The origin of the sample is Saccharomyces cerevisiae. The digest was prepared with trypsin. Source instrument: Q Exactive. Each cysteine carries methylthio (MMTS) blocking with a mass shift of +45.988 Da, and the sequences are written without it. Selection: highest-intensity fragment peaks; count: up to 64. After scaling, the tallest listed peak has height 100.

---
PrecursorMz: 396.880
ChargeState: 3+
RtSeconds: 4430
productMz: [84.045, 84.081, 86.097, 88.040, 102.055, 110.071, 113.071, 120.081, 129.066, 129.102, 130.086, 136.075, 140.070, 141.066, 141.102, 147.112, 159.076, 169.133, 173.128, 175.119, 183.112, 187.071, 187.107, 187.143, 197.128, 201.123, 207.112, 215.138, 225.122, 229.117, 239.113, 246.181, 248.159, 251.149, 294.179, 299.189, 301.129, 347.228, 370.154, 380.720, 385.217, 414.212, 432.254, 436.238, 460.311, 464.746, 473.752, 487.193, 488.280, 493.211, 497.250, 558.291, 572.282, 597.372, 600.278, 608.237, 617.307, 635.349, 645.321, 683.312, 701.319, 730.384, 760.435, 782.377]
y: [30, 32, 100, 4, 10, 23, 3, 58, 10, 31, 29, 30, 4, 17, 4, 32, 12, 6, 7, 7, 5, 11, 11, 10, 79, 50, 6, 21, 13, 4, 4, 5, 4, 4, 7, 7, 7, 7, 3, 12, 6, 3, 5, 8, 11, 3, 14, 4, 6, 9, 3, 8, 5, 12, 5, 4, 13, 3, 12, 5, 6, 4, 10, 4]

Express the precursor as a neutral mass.
(m/z − 1.00728) × 3 = 1187.618 Da.

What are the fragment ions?
147.112 (y1 +K), 246.181 (y2 +V), 347.228 (y3 +T), 460.311 (y4 +L), 597.372 (y5 +H), 299.189 (y5²⁺), 760.435 (y6 +Y), 380.720 (y6²⁺), 473.752 (y8²⁺ +GE), 129.102 (y1-H2O), 130.086 (y1-NH3), 436.238 (y7-H2O²⁺), 464.746 (y8-H2O²⁺), 225.122 (b2-H2O), 102.055 (a1), 215.138 (a2), 414.212 (YHL internal), 487.193 (GEYH internal), 84.045 (immonium E-H2O), 84.081 (immonium K-NH3), 86.097 (immonium L/I), 110.071 (immonium H), 136.075 (immonium Y)

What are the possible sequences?
ELGEYHLTVK, 99%

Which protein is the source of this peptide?
Mannosyl-oligosaccharide glucosidase (CWH41, P53008), residues 191 to 200.

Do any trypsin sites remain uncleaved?
None.

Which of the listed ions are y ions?
y1, y2, y3, y4, y5, y6 and y8.